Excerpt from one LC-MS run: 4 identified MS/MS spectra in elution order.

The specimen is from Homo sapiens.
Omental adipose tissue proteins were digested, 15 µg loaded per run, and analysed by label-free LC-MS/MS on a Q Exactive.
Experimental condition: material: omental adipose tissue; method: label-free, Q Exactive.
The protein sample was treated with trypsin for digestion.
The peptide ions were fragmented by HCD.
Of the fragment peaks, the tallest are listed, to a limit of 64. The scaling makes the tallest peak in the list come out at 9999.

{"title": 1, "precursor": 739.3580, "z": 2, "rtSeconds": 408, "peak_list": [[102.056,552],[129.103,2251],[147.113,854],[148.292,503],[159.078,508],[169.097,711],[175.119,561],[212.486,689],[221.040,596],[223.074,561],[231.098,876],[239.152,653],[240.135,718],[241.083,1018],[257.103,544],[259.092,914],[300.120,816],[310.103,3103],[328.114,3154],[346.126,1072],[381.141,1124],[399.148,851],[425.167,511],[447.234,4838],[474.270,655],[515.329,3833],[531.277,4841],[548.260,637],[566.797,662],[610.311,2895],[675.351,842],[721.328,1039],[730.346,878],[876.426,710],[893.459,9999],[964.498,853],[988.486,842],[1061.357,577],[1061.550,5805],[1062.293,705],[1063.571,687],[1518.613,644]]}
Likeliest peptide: EESAPAPGHQQAQK - very strong, 99%
Species: Homo sapiens
Peaks accounted for: 102.056 a1, 129.103 y1-H2O, 147.113 y1, 159.078 SA internal, 169.097 AP internal, 231.098 a2, 240.135 APA internal, 241.083 b2-H2O, 259.092 b2, 328.114 b3-H2O, 346.126 b3, 399.148 b4-H2O, 447.234 y8++, 474.270 y4, 531.277 y10++, 548.260 PGHQQ internal, 566.797 y11++, 610.311 y12++, 721.328 b8-H2O, 730.346 precursor-H2O++, 876.426 y8-NH3, 893.459 y8, 964.498 y9, 1061.550 y10

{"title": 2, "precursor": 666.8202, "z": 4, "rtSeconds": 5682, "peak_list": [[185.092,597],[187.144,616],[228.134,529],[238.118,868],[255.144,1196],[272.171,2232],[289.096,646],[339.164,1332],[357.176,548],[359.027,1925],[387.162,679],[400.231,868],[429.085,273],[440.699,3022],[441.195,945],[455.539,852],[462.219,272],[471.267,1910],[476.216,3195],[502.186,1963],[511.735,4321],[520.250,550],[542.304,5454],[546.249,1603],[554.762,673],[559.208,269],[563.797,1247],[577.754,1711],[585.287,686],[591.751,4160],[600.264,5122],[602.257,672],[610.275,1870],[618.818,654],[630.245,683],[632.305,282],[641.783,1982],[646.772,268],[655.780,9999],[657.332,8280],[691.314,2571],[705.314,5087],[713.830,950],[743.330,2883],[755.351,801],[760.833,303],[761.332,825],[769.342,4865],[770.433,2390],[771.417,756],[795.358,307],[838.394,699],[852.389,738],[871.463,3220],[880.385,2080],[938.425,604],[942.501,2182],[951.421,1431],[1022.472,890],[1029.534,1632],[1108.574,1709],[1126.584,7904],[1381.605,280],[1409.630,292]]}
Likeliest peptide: RDDDGALHAAC(+57.02)QVQPSATLDAAQPR as its M+1 isotope - strong, 90%
Species: Homo sapiens
Peaks accounted for: 185.092 PS internal, 228.134 QV internal, 255.144 y2-NH3, 272.171 y2, 289.096 C(+57.02)Q internal, 357.176 DGAL internal, 387.162 b3, 400.231 y3, 440.699 b8++, 471.267 y4, 476.216 b9++, 502.186 b4, 511.735 b10++, 542.304 y5, 559.208 b5, 563.797 y11++, 585.287 PSATLD internal, 591.751 b11++, 602.257 a6, 618.818 y12-H2O++, 630.245 b6, 646.772 b12-H2O++, 655.780 b12++, 657.332 y6, 705.314 b13++, 743.330 b7, 755.351 b22+++, 760.833 b14-NH3++, 761.332 b14-NH3++ M+1, 769.342 b14++, 852.389 b16-H2O++, 871.463 y8, 880.385 b8, 938.425 b18-H2O++, 942.501 y9, 951.421 b9, 1022.472 b10, 1029.534 y10, 1108.574 y11-H2O, 1126.584 y11, 1409.630 b13

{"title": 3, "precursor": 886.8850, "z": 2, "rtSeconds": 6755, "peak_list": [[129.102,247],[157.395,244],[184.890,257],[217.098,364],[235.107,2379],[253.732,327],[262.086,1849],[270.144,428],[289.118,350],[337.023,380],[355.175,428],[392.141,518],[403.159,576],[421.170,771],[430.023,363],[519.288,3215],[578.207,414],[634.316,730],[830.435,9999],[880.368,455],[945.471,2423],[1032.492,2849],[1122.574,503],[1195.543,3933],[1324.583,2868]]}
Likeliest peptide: ADN(+0.98)FEYSDPVDGSISR - strong, 90%
Species: Homo sapiens
Peaks accounted for: 392.141 N(+0.98)FE internal, 519.288 y5, 578.207 b5, 634.316 y6, 830.435 y8, 945.471 y9, 1032.492 y10, 1195.543 y11, 1324.583 y12

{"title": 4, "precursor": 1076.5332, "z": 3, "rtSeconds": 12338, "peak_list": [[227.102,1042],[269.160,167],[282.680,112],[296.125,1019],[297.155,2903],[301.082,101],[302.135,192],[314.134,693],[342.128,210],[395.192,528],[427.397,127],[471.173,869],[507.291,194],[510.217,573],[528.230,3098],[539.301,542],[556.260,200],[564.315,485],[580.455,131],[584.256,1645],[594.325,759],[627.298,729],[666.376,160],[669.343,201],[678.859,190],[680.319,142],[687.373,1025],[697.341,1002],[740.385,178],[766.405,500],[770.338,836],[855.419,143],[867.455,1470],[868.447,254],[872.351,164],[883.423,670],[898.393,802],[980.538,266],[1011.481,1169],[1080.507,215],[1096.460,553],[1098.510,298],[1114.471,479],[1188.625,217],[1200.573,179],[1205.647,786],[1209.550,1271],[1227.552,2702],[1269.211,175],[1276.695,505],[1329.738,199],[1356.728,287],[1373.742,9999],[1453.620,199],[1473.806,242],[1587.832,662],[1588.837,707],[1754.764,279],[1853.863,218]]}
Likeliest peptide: IPEDEIWQSEPESVDVPAQPITTTFLER as its M+1 isotope - strong, 90%
Species: Homo sapiens
Peaks accounted for: 227.102 PE internal, 296.125 SEP-H2O internal, 297.155 PAQ internal, 302.135 SVD internal, 314.134 SEP internal, 342.128 PED internal, 471.173 PEDE internal, 507.291 PAQPI internal, 528.230 PESVD internal, 539.301 y9++, 556.260 a5, 564.315 y4, 584.256 b5, 594.325 y10-H2O++, 627.298 PESVDV internal, 669.343 a6, 678.859 y12-NH3++, 687.373 y12++, 697.341 b6, 766.405 y6, 770.338 PEDEIW internal, 855.419 a7, 867.455 y7, 883.423 b7, 980.538 y8, 1011.481 b8, 1080.507 b9-H2O, 1098.510 b9, 1188.625 y10-NH3, 1205.647 y10, 1209.550 b10-H2O, 1227.552 b10, 1276.695 y11, 1356.728 y12-NH3, 1373.742 y12, 1453.620 b12, 1587.832 y14, 1588.837 y14 M+1, 1754.764 b15, 1853.863 b16